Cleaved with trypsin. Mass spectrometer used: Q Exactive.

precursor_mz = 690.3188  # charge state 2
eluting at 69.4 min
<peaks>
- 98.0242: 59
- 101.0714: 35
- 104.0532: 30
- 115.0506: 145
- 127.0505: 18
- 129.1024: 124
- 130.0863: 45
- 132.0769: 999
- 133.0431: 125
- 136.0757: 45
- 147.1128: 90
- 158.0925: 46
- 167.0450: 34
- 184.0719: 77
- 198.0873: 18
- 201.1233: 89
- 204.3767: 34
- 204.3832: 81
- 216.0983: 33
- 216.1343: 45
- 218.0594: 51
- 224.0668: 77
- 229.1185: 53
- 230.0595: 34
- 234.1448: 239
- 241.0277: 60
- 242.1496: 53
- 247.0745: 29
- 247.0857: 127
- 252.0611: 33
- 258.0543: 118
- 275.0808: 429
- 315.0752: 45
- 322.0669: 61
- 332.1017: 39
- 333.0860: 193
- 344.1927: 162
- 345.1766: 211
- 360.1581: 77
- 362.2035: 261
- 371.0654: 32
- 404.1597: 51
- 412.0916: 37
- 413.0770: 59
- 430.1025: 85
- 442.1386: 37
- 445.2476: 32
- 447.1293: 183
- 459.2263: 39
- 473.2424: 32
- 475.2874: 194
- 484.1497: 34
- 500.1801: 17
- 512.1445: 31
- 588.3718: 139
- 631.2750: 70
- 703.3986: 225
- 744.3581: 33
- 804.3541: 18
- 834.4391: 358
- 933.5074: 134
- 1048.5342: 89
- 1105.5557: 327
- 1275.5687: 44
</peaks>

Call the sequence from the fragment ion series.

Precursor at m/z 690.3188 and 2+, hence neutral mass 1378.623 Da.

y series, read from the C-terminus, starting from water plus a proton (19.018):
y1 147.1128: +128.0950 = K
y2 234.1448: +87.0320 = S
y3 362.2035: +128.0587 = Q
y4 475.2874: +113.0839 = L/I
y5 588.3718: +113.0844 = L/I
y6 703.3986: +115.0268 = D
y7 834.4391: +131.0405 = M
y8 933.5074: +99.0683 = V
y9 1048.5342: +115.0268 = D
y10 1105.5557: +57.0215 = G
The whole peptide (MH+) lies 274.07 above the last y ion, matching a mass that would fit C(+57.02) + N

b ions, from the N-terminus, starting at a proton (1.007):
b2 275.0808: +274.0735 = a mass that would fit C(+57.02) + N
b3 332.1017: +57.0209 = G
b4 447.1293: +115.0276 = D

What the steps support is [274.0735 Da]GDVMDLLQSK; they leave the rest open. Each L may be isoleucine.

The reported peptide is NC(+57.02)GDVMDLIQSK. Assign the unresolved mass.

274.0735 Da is NC(+57.02), whose residues add up to 274.074.
Total: 1378.622 Da calculated, 1378.623 Da from the precursor.

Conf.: near certain
Marked peaks: 147.1128 [y1]; 234.1448 [y2]; 362.2035 [y3]; 475.2874 [y4]; 588.3718 [y5]; 703.3986 [y6]; 834.4391 [y7]; 933.5074 [y8]; 1048.5342 [y9]; 1105.5557 [y10]; 275.0808 [b2]; 332.1017 [b3]; 447.1293 [b4]; 129.1024 [y1-H2O]; 130.0863 [y1-NH3]; 216.1343 [y2-H2O]; 344.1927 [y3-H2O]; 345.1766 [y3-NH3]; 258.0543 [b2-NH3]; 315.0752 [b3-NH3]; 430.1025 [b4-NH3]; 247.0857 [a2]; 198.0873 [internal-QS-H2O]; 201.1233 [internal-DL-CO]; 216.0983 [internal-QS]; 218.0594 [internal-C(+57.02)G]; 229.1185 [internal-DL]; 242.1496 [internal-IQ]; 247.0745 [internal-MD]; 333.0860 [internal-C(+57.02)GD]; 360.1581 [internal-MDL]; 459.2263 [internal-VMDL]; 473.2424 [internal-MDLI]; 101.0714 [immonium Q]; 104.0532 [immonium M]; 133.0431 [immonium C(cam)]